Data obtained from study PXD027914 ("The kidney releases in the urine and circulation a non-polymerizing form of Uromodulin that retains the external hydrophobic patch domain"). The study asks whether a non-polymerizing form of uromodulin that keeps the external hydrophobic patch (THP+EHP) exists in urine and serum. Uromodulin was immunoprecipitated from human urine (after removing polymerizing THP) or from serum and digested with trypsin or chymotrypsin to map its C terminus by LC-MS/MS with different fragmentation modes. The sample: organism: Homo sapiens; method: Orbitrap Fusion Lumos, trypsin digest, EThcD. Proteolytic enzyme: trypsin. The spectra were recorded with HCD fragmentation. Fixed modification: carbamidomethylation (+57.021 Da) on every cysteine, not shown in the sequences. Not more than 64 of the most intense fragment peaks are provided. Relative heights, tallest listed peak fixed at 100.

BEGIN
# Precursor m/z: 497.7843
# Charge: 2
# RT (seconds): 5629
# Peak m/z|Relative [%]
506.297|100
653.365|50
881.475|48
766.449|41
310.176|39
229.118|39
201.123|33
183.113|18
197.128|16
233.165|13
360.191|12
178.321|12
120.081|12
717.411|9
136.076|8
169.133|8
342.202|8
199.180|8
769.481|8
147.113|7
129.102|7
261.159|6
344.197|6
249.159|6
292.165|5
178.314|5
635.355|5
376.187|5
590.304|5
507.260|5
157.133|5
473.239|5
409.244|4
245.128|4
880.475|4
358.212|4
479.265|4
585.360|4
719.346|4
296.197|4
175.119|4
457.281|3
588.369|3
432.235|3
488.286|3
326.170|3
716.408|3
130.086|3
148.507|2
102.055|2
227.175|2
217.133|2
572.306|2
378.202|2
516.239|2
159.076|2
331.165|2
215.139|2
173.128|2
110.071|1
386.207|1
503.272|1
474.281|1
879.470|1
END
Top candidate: LDIFPVYK
Est. probability: 0.99
Runners-up: nothing close
Mods: none; Chemical formula: C50H75N9O12; Error: +0.5 ppm; Share of listed intensity explained: 79%; Backbone bonds with an ion: 7 of 7; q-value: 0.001; Precursor neutral mass: 993.554 Da; Order taken from the database: none
Fragment ions: 120.081 = immonium F, 129.102 = y1-18, 130.086 = y1-17, 136.076 = immonium Y, 147.113 = y1, 169.133 = internal PV-28, 197.128 = internal PV, 201.123 = a2, 217.133 = internal FP-28, 229.118 = b2, 233.165 = internal IF-28, 245.128 = internal FP, 261.159 = internal IF, 292.165 = y2-18, 310.176 = y2, 342.202 = b3, 344.197 = internal FPV, 358.212 = internal IFP, 360.191 = internal PVY, 376.187 = internal DIF, 409.244 = y3, 432.235 = y7-18(2+), 457.281 = internal IFPV, 473.239 = internal DIFP, 488.286 = y4-18, 506.297 = y4, 507.260 = internal FPVY, 653.365 = y5, 766.449 = y6, 881.475 = y7